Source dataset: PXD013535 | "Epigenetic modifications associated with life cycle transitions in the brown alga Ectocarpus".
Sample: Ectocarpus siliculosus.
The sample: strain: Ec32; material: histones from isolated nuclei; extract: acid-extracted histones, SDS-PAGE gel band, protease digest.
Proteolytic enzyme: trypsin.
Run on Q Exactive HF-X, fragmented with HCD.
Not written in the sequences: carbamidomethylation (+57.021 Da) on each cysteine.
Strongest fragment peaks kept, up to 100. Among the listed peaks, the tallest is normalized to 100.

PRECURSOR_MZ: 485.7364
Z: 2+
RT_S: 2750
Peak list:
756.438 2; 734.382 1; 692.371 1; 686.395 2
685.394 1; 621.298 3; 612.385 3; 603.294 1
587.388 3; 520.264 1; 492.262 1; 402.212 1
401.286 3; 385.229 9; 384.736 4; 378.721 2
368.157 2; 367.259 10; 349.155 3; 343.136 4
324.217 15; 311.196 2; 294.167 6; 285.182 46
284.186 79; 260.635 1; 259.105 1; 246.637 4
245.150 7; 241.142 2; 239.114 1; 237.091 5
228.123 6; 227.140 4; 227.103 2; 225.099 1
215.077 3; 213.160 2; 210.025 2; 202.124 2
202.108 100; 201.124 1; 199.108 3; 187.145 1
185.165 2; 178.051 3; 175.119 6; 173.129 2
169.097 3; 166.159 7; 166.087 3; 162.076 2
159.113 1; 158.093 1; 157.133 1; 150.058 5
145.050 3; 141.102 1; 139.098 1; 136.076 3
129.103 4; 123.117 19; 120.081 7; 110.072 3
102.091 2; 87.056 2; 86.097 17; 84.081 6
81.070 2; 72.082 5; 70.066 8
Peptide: HTEPGVLSM, low, 55% or other, low, 45%
Measured neutral mass: 969.458 Da
Fragment annotation: [(150.058, "y1"), (237.091, "y2"), (239.114, "b2"), (368.157, "b3"), (621.298, "b6"), (734.382, "b7"), (603.294, "b6-H2O"), (70.066, "imm P"), (72.082, "imm V"), (86.097, "imm L/I"), (110.072, "imm H")]